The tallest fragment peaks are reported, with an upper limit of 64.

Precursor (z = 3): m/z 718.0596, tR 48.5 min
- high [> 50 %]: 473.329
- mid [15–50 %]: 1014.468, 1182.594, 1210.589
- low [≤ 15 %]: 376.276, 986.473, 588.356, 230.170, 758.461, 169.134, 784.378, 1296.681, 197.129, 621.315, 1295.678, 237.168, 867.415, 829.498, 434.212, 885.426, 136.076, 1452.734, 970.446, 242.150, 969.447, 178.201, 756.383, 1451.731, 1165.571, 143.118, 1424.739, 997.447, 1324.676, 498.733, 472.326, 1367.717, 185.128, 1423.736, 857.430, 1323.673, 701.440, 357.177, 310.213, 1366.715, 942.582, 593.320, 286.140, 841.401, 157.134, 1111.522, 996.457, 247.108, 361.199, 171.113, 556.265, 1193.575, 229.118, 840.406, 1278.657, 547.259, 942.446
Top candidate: RFGPYYTEPVIAGLDPK[TMT6plex]
How sure: near certain
Mods: a TMT 6/10/11-plex tag on K17 | Calculated monoisotopic mass: 2151.1567 Da | Mass error: +0.1 ppm | Explained intensity: 94% | Species: Mus musculus | Precursor neutral mass: 2151.157 Da | Order taken from the database: R1-G3, P4-Y5
Marked peaks:
* 376.276 = y1
* 473.329 = y2
* 237.168 = y2(2+)
* 588.356 = y3
* 701.440 = y4
* 758.461 = y5
* 829.498 = y6
* 942.582 = y7
* 361.199 = b3
* 621.315 = b5
* 784.378 = b6
* 885.426 = b7
* 1014.468 = b8
* 1111.522 = b9
* 556.265 = b9(2+)
* 1210.589 = b10
* 1323.673 = b11
* 1451.731 = b13
* 867.415 = b7-H2O
* 434.212 = b7-H2O(2+)
* 996.457 = b8-H2O
* 997.447 = b8-NH3
* 498.733 = b8-H2O(2+)
* 547.259 = b9-H2O(2+)
* 593.320 = a5
* 756.383 = a6
* 857.430 = a7
* 986.473 = a8
* 1182.594 = a10
* 1295.678 = a11
* 1423.736 = a13
* 143.118 = internal GL-CO
* 157.134 = internal IA-CO
* 169.134 = internal PV-CO
* 171.113 = internal GL
* 185.128 = internal IA
* 197.129 = internal PV
* 229.118 = internal LD
* 242.150 = internal IAG
* 286.140 = internal GLD
* 310.213 = internal PVI
* 357.177 = internal AGLD
* 136.076 = immonium Y
* 230.170 = cleaved tag
* 1296.681 = a11+i
* 1324.676 = b11+i
* 1424.739 = a13+i
* 1452.734 = b13+i

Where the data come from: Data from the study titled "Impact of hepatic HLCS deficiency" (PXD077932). The sample was prepared from Mus musculus. Sample details: run type: fraction series; material: liver; genotype: Hlcs floxed; time: 24 h fasted; tmt mix: eGFP-injected control and iCre-injected Hlcs liver knockout; fraction: 1. For digestion, trypsin was used. The fragmentation method was HCD, and the measurements were made on Orbitrap Fusion Lumos.